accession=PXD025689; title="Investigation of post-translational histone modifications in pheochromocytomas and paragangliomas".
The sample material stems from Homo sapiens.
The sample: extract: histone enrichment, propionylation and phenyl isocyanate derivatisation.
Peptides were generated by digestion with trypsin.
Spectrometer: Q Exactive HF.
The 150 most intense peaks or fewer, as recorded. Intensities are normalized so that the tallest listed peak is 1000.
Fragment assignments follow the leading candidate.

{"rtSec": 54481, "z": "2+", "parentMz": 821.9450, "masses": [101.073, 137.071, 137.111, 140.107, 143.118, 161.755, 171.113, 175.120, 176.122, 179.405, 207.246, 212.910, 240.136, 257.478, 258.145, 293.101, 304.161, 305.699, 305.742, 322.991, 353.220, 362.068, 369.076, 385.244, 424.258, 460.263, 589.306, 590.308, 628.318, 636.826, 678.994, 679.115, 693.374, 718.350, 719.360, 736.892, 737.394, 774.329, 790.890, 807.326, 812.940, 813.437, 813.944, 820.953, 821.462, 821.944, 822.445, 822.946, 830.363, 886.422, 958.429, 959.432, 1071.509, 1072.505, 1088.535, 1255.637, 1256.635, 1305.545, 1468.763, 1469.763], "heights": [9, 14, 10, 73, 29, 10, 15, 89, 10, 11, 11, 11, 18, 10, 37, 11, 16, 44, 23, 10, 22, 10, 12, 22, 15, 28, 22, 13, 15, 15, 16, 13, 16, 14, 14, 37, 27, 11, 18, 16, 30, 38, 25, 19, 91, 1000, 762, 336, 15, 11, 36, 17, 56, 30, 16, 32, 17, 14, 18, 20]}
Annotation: 821.94 -> precursor++, 822.45 -> precursor++ isotope, 822.95 -> precursor++ 2nd isotope, 175.12 -> y1, 1071.51 -> y8-NH3, 813.44 -> precursor-NH3++, 736.89 -> y11++, 258.15 -> b3, 958.43 -> y7-NH3, 1255.64 -> y9-NH3, 1072.51 -> y8-NH3 isotope, 812.94 -> precursor-H2O++, 143.12 -> a2, 460.26 -> y3, 737.39 -> y11++ isotope, 813.94 -> precursor-NH3++ isotope, 353.22 -> b4-H2O, 385.24 -> internal SIK[Propionyl], 589.31 -> y4, 1469.76 -> b12 isotope, 1468.76 -> b12, 240.14 -> b3-H2O, 1256.64 -> y9-NH3 isotope, 959.43 -> y7-NH3 isotope, 1088.54 -> y8, 693.37 -> y10++, 304.16 -> y2, 628.32 -> y9-NH3++, 830.36 -> y6-NH3, 171.11 -> b2, 636.83 -> y9++, 718.35 -> y5, 590.31 -> y4 isotope, 176.12 -> y1 isotope, 101.07 -> immonium Q
Hits:
- GISIK[Propionyl]LQEEERER | 90%
Modifications: propionylation on K5
Intensity explained: 85%
Protein match: Small ribosomal subunit protein eS17 (RPS17, P08708)